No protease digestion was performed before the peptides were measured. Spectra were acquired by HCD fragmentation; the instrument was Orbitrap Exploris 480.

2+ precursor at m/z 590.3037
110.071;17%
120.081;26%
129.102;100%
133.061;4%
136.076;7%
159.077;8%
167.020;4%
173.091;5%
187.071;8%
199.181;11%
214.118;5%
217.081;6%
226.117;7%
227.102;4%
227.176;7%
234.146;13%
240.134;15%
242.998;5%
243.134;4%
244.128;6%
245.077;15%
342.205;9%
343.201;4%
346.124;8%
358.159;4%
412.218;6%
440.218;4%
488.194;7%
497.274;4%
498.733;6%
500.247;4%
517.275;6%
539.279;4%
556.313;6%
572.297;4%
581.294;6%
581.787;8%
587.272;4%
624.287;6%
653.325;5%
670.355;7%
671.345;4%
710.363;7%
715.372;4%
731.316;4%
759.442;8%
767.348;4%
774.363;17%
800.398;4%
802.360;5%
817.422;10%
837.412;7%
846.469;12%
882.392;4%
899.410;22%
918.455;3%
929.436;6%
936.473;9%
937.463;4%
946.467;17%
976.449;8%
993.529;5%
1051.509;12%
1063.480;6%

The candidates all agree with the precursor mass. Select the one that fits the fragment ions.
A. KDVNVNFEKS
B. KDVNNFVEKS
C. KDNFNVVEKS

A fits best. b and y ions matched to peaks: 10 for A, 8 for B and 6 for C.

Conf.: 0.99
Interpreted peaks: imm F (120.08) | b2-18 (226.12) | b2-17 (227.10) | y2 (234.15) | b2 (244.13) | b3 (343.20) | b4-17 (440.22) | b5-17 (539.28) | b5 (556.31) | prec-18^2 (581.29) | prec-17^2 (581.79) | b6-17 (653.33) | b6 (670.36) | b7-17 (800.40) | b7 (817.42) | y7 (837.41) | b8-17 (929.44) | y8 (936.47) | b8 (946.47) | y9 (1051.51)